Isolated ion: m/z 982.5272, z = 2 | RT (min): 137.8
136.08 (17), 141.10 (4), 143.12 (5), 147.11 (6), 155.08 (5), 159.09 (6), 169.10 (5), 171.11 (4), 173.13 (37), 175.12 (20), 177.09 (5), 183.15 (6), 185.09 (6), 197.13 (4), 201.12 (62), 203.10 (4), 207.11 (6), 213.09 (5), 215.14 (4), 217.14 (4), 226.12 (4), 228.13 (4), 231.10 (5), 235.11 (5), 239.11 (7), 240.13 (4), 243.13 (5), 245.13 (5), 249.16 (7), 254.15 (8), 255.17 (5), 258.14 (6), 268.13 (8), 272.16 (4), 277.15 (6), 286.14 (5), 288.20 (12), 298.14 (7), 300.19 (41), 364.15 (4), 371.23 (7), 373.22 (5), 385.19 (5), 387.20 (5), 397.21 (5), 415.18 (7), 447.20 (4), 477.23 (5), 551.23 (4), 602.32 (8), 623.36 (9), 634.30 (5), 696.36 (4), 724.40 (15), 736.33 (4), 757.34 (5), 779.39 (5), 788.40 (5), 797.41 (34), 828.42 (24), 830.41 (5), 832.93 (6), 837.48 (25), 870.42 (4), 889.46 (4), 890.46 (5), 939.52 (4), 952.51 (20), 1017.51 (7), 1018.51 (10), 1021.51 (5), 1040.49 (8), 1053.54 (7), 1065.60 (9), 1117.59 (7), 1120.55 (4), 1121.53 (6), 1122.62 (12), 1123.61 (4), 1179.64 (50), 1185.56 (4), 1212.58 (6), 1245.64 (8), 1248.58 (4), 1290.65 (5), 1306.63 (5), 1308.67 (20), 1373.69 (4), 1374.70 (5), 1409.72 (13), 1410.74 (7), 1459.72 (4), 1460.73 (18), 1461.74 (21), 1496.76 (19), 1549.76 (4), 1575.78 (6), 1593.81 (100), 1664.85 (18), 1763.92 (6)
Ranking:
  TVVAPSTEGGLN(+0.98)LTSTFLR - 99%
Mods: deamidation on N12
Calculated mass: 1963.0262 Da
Precursor mass error: +6.9 ppm
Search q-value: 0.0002
Source protein: Prostaglandin-H2 D-isomerase (Ptgds, O09114)
Protein's organism: Mus musculus
What each peak is: 141.10 int. AP-28, 143.12 int. VA-28, 169.10 int. AP, 171.11 int. VA, 173.13 a2, 175.12 y1, 185.09 int. PS, 197.13 int. LT-18, 201.12 b2, 203.10 int. TE-28, 213.09 int. TE-18, 215.14 int. LT, 228.13 int. GGL, 231.10 int. TE, 268.13 int. PST-18, 286.14 int. PST, 288.20 y2, 300.19 b3, 371.23 b4, 415.18 int. PSTE, 623.36 y5, 696.36 y13-18(2+), 724.40 y6, 788.40 y15-18(2+), 797.41 y15(2+), 832.93 y16(2+), 837.48 y7, 952.51 y8, 1065.60 y9, 1122.62 y10, 1179.64 y11, 1308.67 y12, 1409.72 y13, 1496.76 y14, 1593.81 y15, 1664.85 y16, 1763.92 y17

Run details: Origin (species): Mus musculus. Experimental condition: genotype: wild type. The proteins had been digested by trypsin. Setup: Q Exactive Plus, HCD.